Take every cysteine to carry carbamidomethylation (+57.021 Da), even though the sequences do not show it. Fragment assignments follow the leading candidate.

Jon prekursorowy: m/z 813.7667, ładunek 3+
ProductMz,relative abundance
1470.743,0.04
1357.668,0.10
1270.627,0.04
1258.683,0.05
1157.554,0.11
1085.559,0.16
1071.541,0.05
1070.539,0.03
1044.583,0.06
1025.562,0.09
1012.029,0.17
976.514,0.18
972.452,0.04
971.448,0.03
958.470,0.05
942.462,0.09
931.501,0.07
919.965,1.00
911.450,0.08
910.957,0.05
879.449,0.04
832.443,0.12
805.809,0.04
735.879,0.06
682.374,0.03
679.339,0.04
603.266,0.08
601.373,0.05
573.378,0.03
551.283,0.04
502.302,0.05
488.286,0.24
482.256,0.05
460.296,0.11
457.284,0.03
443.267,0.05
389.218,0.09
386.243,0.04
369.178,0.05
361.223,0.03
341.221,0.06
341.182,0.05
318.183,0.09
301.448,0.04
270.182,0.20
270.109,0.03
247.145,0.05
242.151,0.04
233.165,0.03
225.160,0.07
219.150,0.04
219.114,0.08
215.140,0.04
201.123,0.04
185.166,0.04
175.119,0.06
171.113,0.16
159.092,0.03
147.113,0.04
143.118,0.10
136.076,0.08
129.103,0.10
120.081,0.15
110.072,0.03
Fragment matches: 175.119 y1, 603.266 y5, 942.462 y8, 1157.554 y10, 1270.627 y11, 1357.668 y12, 679.339 y12(2+), 1470.743 y13, 735.879 y13(2+), 919.965 y17(2+), 976.514 y18(2+), 1012.029 y19(2+), 1085.559 y20(2+), 171.113 b2, 270.182 b3, 488.286 b5, 601.373 b6, 910.957 y17-H2O(2+), 911.450 y17-NH3(2+), 143.118 a2, 460.296 a5, 573.378 a6, 201.123 internal-LS, 219.114 internal-FA, 219.150 internal-VF-CO, 247.145 internal-VF, 270.109 internal-PDG, 318.183 internal-VFA, 369.178 internal-PDGV, 120.081 imm F
Putative IDs: {"GLVFAIPDGVLSLSQKPNPGNCR": "99%"}
Modifications: only the fixed ones
Chemical formula: C107H175N31O32S
Precursor mass error: +1.7 ppm
Explained intensity: 68%
Protein: Basement membrane-specific heparan sulfate proteoglycan core protein isoform X6 (hspg2, A0A8M9PWW1)
Observed mass: 2438.278 Da
Order not shown by the fragments: G1-L2, P7-V10, S14-Q15, K16-N18, P19-C22

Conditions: Organism of origin: Danio rerio. The sample: material: gastrointestinal tract. The protease here was trypsin. Recorded with HCD fragmentation (instrument: Q Exactive HF).